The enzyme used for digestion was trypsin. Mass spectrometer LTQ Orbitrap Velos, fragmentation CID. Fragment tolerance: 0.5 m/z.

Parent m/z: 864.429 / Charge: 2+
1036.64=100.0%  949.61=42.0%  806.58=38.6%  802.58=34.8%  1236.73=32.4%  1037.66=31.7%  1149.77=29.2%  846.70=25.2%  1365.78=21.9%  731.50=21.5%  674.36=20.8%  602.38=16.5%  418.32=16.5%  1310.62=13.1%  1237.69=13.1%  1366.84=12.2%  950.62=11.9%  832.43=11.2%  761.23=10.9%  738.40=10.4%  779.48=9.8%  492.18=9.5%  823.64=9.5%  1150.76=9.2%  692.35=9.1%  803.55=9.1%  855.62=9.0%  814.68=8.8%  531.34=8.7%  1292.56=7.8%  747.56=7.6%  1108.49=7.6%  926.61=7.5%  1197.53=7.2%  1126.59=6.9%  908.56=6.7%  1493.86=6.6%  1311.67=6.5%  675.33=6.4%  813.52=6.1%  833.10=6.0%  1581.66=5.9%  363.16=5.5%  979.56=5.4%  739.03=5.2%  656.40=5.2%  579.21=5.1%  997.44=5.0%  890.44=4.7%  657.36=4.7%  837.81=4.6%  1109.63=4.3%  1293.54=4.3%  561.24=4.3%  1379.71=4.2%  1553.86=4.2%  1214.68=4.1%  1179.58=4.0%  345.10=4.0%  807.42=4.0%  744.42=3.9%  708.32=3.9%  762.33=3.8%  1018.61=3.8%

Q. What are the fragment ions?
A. 345.10 -> b(3)-H2O; 363.16 -> b(3); 418.32 -> y(4); 492.18 -> b(4); 531.34 -> y(5); 561.24 -> b(5)-H2O; 579.21 -> b(5); 602.38 -> y(6); 674.36 -> b(6)-H2O; 692.35 -> b(6); 731.50 -> y(7); 738.40 -> y(14)-H2O²⁺; 747.56 -> y(14)²⁺; 761.23 -> b(7)-H2O; 779.48 -> b(7); 802.58 -> y(8); 803.55 -> y(8) isotope; 855.62 -> parent-H2O²⁺; 908.56 -> b(8)-H2O; 949.61 -> y(9); 950.62 -> y(9) isotope; 979.56 -> b(9)-H2O; 997.44 -> b(9); 1018.61 -> y(10)-H2O; 1036.64 -> y(10); 1037.66 -> y(10) isotope; 1108.49 -> b(10)-H2O; 1126.59 -> b(10); 1149.77 -> y(11); 1150.76 -> y(11) isotope; 1179.58 -> b(11)-H2O; 1197.53 -> b(11); 1236.73 -> y(12); 1237.69 -> y(12) isotope; 1292.56 -> b(12)-H2O; 1310.62 -> b(12); 1311.67 -> b(12) isotope; 1365.78 -> y(13); 1366.84 -> y(13) isotope; 1379.71 -> b(13)-H2O; 1493.86 -> y(14); 1553.86 -> a(15); 1581.66 -> b(15)

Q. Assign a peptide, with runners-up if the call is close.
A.
1. M[+15.9949]SQESLSFAEALSLAK (98%)

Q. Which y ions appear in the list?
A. y4, y5, y6, y7, y8, y9, y10, y11, y12, y13 and y14.